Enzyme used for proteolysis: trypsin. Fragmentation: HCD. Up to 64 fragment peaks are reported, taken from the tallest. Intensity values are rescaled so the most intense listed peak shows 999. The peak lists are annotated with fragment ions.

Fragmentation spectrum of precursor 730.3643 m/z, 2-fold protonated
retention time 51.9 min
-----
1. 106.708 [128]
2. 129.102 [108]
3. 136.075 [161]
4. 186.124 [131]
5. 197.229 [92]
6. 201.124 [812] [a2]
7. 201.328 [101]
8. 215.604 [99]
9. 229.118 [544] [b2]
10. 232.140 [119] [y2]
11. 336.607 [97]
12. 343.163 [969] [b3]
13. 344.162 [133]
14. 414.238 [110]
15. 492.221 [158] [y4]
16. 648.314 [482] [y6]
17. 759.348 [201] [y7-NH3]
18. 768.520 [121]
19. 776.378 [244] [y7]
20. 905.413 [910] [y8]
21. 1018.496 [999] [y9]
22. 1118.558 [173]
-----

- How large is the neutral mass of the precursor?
  1458.714 Da = 2 × (m/z − 1.00728).

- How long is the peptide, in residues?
  Length: 13 residues.

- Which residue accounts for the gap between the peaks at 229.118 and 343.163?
  Gap 114.045: asparagine (N), residue mass 114.043.

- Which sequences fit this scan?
  DLNVLEQGVMEGR
Confidence: 0.99
Other possibilities: -

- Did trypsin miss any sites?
  Count: 0.

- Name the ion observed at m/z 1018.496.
  The ion at m/z 1018.496 is y9, corresponding to the last 9 residues (LEQGVMEGR), charge 1+.

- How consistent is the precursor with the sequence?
  Error in ppm: +0.3 (calculated m/z 730.3641).

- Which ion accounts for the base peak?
  The annotation at m/z 1018.496 is y9, which stands for the last 9 residues (LEQGVMEGR), charge 1+.